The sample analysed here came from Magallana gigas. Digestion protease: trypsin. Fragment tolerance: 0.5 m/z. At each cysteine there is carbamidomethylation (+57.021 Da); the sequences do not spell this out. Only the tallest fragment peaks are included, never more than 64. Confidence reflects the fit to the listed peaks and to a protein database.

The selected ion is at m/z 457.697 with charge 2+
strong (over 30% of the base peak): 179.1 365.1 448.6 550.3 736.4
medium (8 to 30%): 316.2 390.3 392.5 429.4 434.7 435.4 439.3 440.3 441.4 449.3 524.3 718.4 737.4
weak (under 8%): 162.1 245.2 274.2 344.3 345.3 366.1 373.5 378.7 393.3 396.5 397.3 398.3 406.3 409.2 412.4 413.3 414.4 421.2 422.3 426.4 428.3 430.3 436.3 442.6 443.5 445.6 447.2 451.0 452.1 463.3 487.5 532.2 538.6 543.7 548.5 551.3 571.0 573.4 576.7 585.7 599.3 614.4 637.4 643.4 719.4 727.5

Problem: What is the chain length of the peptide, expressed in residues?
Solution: Its length is 7 residues.

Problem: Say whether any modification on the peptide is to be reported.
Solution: No modification to report.

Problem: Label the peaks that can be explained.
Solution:
y1: 179.1
y2: 365.1
y4: 599.3
b3: 316.2
b4: 463.3
b5: 550.3
b6: 736.4
b5-H2O: 532.2
b6-H2O: 718.4
parent-H2O++: 448.6
y2 isotope: 366.1
b5 isotope: 551.3
b6-H2O isotope: 719.4
b6 isotope: 737.4

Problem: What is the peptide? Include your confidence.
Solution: {"APFFSWC": 0.98}

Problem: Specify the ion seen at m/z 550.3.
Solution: Ion: b5. m/z: 550.3. Corresponds to the first 5 residues (APFFS), charge 1+.

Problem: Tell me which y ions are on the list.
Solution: y1, y2 and y4.

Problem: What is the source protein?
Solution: Phosphatidylinositol 4-kinase type 2 (CGI_10009014, K1PPV5), residues 552 to 558 (other genes whose proteins hold it: 3).